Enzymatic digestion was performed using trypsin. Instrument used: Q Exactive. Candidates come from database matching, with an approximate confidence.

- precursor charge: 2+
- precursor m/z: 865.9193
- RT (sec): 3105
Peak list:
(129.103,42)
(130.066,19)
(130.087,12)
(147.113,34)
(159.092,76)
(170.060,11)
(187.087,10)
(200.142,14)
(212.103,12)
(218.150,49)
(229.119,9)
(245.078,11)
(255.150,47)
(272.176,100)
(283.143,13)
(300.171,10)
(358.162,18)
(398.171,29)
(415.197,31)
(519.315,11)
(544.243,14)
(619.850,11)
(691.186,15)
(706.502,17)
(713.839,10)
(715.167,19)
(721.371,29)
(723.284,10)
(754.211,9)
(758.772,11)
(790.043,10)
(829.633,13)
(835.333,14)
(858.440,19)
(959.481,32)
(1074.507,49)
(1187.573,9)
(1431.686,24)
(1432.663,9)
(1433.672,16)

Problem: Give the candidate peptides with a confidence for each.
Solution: WLDELN[+0.9840]THSDTTVAK [99%]

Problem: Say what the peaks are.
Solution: 147.11 -> y1 | 218.15 -> y2 | 519.32 -> y5 | 721.37 -> y7 | 858.44 -> y8 | 959.48 -> y9 | 1074.51 -> y10 | 1187.57 -> y11 | 1431.69 -> y13 | 300.17 -> b2 | 415.20 -> b3 | 544.24 -> b4 | 129.10 -> y1-H2O | 130.09 -> y1-NH3 | 272.18 -> a2 | 229.12 -> LD internal | 245.08 -> DE internal | 358.16 -> LDE internal | 159.09 -> imm(W)